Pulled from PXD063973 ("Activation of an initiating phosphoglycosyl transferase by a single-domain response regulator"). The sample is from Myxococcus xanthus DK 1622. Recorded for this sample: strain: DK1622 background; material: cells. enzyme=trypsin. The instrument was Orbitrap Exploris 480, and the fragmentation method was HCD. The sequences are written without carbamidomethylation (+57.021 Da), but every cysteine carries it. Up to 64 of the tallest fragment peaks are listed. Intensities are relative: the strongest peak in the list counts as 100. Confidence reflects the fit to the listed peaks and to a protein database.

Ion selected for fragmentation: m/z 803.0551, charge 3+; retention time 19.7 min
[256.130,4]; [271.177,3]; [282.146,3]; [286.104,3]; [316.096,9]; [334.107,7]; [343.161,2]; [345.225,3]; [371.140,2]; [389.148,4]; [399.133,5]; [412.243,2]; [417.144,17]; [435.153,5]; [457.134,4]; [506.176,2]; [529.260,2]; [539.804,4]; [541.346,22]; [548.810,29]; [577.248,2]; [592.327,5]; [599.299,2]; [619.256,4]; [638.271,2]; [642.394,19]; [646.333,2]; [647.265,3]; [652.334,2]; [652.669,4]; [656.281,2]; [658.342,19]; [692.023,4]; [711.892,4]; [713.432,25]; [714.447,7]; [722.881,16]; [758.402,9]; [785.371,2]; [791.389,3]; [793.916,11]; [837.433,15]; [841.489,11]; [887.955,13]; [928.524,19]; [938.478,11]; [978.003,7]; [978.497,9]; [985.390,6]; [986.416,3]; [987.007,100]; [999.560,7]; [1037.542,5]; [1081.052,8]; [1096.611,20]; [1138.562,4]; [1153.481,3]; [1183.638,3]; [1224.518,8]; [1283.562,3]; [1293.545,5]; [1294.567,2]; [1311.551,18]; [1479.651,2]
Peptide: unidentified
Neutral mass: 2406.143 Da